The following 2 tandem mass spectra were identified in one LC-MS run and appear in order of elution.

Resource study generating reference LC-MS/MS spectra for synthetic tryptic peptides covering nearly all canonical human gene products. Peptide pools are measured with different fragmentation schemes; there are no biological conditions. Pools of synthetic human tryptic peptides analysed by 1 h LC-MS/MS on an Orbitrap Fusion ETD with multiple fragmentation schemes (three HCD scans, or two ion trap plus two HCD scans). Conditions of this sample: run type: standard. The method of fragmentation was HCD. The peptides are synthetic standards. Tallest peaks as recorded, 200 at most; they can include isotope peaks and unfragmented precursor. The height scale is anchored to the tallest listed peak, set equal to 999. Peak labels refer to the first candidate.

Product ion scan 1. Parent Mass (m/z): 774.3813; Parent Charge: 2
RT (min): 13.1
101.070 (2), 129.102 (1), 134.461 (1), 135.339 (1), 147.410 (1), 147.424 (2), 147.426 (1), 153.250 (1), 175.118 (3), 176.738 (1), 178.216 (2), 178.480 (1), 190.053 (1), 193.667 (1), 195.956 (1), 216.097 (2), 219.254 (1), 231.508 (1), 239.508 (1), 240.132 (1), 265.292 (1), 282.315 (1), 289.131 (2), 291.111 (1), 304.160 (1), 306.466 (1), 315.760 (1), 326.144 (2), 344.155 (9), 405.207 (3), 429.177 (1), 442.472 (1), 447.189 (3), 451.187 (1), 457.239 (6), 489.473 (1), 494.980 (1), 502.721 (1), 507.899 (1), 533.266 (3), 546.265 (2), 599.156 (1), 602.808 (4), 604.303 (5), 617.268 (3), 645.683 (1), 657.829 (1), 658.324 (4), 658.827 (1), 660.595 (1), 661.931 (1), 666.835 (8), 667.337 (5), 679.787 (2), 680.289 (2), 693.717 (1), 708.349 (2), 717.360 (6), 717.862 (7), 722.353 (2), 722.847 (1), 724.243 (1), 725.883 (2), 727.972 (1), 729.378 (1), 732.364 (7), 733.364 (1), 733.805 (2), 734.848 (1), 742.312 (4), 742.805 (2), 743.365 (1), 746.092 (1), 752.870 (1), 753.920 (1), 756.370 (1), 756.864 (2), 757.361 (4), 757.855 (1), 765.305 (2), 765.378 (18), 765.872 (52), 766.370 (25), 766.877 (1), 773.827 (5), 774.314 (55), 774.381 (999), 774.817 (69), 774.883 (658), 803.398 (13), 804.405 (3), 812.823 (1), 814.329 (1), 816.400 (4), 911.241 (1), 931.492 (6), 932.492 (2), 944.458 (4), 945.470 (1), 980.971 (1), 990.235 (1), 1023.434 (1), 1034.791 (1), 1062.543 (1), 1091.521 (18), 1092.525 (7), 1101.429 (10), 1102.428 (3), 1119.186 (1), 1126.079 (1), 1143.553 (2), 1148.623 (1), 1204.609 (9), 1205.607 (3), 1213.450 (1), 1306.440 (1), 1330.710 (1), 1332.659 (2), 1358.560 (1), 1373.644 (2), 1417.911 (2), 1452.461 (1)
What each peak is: {"175.118": "y1 +R", "304.160": "y2 +E", "405.207": "y3 +T", "533.266": "y4 +Q", "604.303": "y5 +A", "732.364": "y6 +Q", "803.398": "y7 +A", "931.492": "y8 +K", "1091.521": "y9 +C[Carbamidomethyl]", "546.265": "y9^2+", "1204.609": "y10 +I", "602.808": "y10^2+", "1332.659": "y11 +Q", "666.835": "y11^2+", "717.360": "y12^2+ +T", "216.097": "b2 +NT", "344.155": "b3 +Q", "457.239": "b4 +I", "617.268": "b5 +C[Carbamidomethyl]", "816.400": "b7 +KA", "944.458": "b8 +Q", "1143.553": "b10 +AQ", "1373.644": "b12 +TE", "657.829": "y11-H2O^2+", "658.324": "y11-NH3^2+", "708.349": "y12-H2O^2+", "326.144": "b3-H2O", "765.378": "precursor-H2O^2+", "765.872": "precursor-NH3^2+", "774.381": "precursor^2+", "289.131": "internal C[Carbamidomethyl]K", "101.070": "immonium Q", "658.827": "y11-NH3^2+ M+1", "667.337": "y11^2+ M+1", "717.862": "y12^2+ M+1", "733.364": "y6 M+1", "766.370": "precursor-NH3^2+ M+1", "766.877": "precursor-NH3^2+ M+2", "774.883": "precursor^2+ M+1", "804.405": "y7 M+1", "932.492": "y8 M+1", "945.470": "b8 M+1", "1092.525": "y9 M+1", "1205.607": "y10 M+1"}
Likeliest peptide: NTQIC[Carbamidomethyl]KAQAQTER
Chance of being right: 0.99
Other contenders: nothing close
Precursor error: -2.7 ppm

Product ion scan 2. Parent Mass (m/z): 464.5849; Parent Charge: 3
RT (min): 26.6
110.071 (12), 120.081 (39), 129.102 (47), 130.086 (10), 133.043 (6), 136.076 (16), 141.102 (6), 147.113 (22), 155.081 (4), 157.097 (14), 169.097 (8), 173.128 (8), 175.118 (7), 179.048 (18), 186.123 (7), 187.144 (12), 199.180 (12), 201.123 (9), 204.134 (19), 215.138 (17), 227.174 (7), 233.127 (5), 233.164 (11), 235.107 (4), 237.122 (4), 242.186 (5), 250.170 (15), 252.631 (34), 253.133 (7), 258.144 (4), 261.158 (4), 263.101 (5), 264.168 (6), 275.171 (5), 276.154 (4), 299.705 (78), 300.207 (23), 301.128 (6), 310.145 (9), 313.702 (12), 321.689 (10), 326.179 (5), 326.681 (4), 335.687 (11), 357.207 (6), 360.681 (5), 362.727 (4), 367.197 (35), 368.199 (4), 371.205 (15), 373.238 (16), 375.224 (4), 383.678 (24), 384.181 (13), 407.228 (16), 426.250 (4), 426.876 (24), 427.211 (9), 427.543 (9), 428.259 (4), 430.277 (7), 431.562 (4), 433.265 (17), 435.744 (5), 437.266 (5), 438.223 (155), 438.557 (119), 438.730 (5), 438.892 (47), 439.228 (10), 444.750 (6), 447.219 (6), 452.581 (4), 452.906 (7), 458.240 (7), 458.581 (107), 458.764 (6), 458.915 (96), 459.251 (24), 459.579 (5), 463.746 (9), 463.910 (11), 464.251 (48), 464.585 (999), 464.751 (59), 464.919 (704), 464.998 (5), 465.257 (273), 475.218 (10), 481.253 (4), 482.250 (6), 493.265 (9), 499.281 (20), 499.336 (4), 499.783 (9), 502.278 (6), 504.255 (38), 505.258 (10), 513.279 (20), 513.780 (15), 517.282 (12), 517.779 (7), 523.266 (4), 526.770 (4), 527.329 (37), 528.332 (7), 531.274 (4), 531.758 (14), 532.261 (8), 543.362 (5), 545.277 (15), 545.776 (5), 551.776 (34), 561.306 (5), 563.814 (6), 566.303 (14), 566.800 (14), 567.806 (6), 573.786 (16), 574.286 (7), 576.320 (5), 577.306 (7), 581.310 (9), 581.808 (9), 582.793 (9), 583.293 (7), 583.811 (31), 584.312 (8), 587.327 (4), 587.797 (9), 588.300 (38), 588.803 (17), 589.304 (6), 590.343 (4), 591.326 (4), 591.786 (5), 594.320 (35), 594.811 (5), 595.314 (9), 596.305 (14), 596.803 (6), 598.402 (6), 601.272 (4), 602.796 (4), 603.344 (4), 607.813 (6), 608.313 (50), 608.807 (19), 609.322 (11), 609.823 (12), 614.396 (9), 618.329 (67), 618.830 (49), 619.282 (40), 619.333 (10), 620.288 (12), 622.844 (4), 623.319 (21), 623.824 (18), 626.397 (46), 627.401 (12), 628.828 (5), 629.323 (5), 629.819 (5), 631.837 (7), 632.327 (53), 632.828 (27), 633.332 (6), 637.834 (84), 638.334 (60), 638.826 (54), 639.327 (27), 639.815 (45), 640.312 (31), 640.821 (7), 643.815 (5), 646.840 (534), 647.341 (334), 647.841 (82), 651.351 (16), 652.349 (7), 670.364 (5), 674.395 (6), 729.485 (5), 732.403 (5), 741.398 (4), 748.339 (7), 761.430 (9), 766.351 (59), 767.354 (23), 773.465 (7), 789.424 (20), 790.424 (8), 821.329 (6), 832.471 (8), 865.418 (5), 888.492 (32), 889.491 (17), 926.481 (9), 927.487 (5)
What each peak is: {"147.113": "y1 +K", "204.134": "y2 +G", "367.197": "y3 +Y", "504.255": "y4 +H", "252.631": "y4^2+", "619.282": "y5 +D", "310.145": "y5^2+", "766.351": "y6 +F", "383.678": "y6^2+", "865.418": "y7 +V", "618.329": "y10^2+ +TRL", "646.840": "y11^2+ +G", "431.562": "y11^3+", "157.097": "b2 +VG", "258.144": "b3 +T", "527.329": "b5 +RL", "264.168": "b5^2+", "626.397": "b6 +V", "313.702": "b6^2+", "773.465": "b7 +F", "888.492": "b8 +D", "444.750": "b8^2+", "513.279": "b9^2+ +H", "594.811": "b10^2+ +Y", "623.319": "b11^2+ +G", "130.086": "y1-NH3", "186.123": "y2-H2O", "601.272": "y5-H2O", "748.339": "y6-H2O", "637.834": "y11-H2O^2+", "435.744": "b8-H2O^2+", "129.102": "a2", "499.336": "a5", "598.402": "a6", "458.581": "precursor-H2O^3+", "464.585": "precursor^3+", "235.107": "internal FD-CO", "263.101": "internal FD", "301.128": "internal HY", "428.259": "internal GTRL", "110.071": "immonium H", "120.081": "immonium F", "136.076": "immonium Y", "253.133": "y4^2+ M+1", "368.199": "y3 M+1", "384.181": "y6^2+ M+1", "458.915": "precursor-H2O^3+ M+1", "459.251": "precursor-H2O^3+ M+2", "464.919": "precursor^3+ M+1", "465.257": "precursor^3+ M+2", "505.258": "y4 M+1", "513.780": "b9^2+ M+1", "528.332": "b5 M+1", "618.830": "y10^2+ M+1", "619.333": "y10^2+ M+2", "620.288": "y5 M+1", "623.824": "b11^2+ M+1", "627.401": "b6 M+1", "638.334": "y11-H2O^2+ M+1", "647.341": "y11^2+ M+1", "647.841": "y11^2+ M+2", "767.354": "y6 M+1", "889.491": "b8 M+1"}
Likeliest peptide: VGTRLVFDHYGK
Chance of being right: 0.99
Other contenders: nothing close
Precursor error: -2.1 ppm